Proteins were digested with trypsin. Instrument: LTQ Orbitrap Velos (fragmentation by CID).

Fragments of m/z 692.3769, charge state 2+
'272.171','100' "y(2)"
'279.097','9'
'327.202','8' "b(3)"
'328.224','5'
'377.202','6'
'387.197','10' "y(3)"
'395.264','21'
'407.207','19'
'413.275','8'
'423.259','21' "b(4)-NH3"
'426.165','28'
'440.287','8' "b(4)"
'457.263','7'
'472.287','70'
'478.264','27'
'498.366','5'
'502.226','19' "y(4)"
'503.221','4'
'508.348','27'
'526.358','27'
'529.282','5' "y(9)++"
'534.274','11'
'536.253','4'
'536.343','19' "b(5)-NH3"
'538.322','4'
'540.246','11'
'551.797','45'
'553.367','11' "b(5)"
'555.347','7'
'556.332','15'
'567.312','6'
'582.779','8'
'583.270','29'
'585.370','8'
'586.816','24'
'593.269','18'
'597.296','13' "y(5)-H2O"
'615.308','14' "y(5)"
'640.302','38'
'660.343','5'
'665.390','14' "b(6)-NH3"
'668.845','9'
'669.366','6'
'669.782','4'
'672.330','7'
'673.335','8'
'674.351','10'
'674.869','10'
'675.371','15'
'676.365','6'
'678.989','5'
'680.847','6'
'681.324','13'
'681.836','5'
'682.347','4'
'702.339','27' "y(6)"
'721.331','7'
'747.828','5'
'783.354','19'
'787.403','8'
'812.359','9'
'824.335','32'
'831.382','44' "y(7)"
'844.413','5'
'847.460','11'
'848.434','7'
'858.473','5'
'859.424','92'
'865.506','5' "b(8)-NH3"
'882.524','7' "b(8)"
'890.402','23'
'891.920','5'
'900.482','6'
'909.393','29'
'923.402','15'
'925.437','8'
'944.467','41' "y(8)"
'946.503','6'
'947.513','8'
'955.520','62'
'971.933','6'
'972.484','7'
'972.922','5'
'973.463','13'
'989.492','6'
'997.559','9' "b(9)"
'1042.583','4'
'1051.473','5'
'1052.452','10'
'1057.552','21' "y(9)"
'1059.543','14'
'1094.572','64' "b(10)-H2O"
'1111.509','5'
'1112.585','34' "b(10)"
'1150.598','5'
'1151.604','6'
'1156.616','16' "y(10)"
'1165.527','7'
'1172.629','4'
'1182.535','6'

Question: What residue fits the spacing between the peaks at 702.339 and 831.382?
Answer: The gap equals 129.043 and corresponds to glutamate (E), which has a residue mass of 129.043.

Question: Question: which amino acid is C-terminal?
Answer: R (arginine).

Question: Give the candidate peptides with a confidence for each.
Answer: QVVIIESLDDPR
Confidence: 0.99

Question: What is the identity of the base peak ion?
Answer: m/z 272.171 represents y(2), namely the last 2 residues (PR), charge 1+.

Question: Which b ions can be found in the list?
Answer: b3, b4, b5, b8, b9 and b10.

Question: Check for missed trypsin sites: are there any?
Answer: None were missed.

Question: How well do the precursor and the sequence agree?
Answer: The expected m/z is 692.3775, making the error -0.9 ppm.